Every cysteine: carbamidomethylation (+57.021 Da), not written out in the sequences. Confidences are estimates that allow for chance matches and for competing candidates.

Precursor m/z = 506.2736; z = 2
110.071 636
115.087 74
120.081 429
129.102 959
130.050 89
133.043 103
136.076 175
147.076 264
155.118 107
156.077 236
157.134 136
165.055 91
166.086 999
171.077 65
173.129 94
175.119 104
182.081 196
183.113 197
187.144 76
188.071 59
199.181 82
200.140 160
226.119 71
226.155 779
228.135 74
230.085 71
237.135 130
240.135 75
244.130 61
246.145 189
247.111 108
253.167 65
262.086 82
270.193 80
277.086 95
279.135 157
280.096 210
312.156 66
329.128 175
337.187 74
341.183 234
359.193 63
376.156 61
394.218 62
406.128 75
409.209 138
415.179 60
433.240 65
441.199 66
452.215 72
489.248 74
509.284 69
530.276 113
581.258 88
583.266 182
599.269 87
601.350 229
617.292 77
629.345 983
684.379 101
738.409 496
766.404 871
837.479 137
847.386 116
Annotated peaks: 147.076 = y1 +Q, 246.145 = y2 +V, 530.276 = b4, 629.345 = b5 +V, 766.404 = b6 +H, 433.240 = b7(2+) +V, 130.050 = y1-NH3, 228.135 = y2-H2O, 601.350 = a5, 738.409 = a6, 110.071 = immonium H
Best hit: MREIVHVQ (confidence 0.95)
Formula: C43H74N14O12S
Monoisotopic mass: 1010.5331 Da
Matched intensity: 32%
Backbone bonds with an ion: 4 of 7
Observed mass: 1010.533 Da
Cleavage: one end was not made by the enzyme
Order not shown by the fragments: M1-I4

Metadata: The specimen is from Caenorhabditis elegans. Conditions of this sample: strain: syp-4::ha(ie29); gfp::cosa-1(meIs8); genotype: HA-tagged SYP-4, GFP-tagged COSA-1; material: meiotic nuclei from germline; time: young adult (48 hours after L1); medium: peptone-enriched nematode growth medium with E. coli OP50; treatment: bait: anti-HA antibody (SYP-4::HA); extract: anti-HA immunoprecipitation, in-gel digestion. Proteolytic enzyme: chymotrypsin.